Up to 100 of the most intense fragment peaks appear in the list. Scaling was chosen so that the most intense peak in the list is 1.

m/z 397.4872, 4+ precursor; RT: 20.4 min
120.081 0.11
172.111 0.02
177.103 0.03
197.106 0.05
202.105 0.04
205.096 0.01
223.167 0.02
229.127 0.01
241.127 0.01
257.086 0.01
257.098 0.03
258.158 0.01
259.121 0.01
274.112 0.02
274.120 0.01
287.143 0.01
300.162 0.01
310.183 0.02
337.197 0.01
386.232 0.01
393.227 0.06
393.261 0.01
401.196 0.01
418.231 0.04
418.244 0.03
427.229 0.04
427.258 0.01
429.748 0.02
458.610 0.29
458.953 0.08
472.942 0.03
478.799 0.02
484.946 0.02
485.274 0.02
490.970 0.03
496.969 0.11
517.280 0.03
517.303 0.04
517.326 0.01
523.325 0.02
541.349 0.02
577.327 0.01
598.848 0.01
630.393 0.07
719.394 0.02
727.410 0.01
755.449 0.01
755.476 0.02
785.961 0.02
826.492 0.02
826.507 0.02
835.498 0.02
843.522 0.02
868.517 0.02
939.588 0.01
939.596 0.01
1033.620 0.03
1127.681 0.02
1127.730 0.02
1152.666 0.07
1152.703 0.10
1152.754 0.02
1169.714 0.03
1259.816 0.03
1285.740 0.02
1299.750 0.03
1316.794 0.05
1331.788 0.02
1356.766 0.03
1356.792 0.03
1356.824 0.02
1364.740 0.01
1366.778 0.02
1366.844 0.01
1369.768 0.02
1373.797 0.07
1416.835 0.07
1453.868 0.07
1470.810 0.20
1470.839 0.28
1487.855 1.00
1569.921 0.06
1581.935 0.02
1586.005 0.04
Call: VNGFGRIGRLVTRAA
Certainty: 99%
Mods: none
Formula: C69H119N25O18
Calculated monoisotopic mass: 1585.9165 Da
Share of listed intensity explained: 58%
Bonds covered: 9 of 14
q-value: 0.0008
Fragment matches: 418.24 y4; 517.30 y5 +V; 630.39 y6 +L; 843.52 y8 +GR; 478.80 y9²⁺ +I; 1169.71 y11 +GR; 1316.79 y12 +F; 1373.80 y13 +G; 458.61 y13³⁺; 1487.86 y14 +N; 300.16 y3-NH3; 826.49 y8-NH3; 939.59 y9-NH3; 1152.70 y11-NH3; 1299.75 y12-NH3; 1356.79 y13-NH3; 1470.84 y14-NH3; 1152.67 b11-NH3; 393.23 prec-NH3⁴⁺; 177.10 internal-GF-CO; 205.10 internal-GF; 258.16 internal-TR; 120.08 Imm-F

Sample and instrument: The analysed material came from Homo sapiens. Recorded for this sample: run type: fraction series; strain: IHW09043; material: HLA-homozygous B lymphoblastoid cells; medium: RPMI with 15% fetal bovine serum and sodium pyruvate; extract: HLA-DQ-bound peptides (SPVL3 antibody affinity eluate); fraction: RP-HPLC fraction 22. Proteolytic digestion was not part of the sample preparation. The peptides were measured on TripleTOF 5600.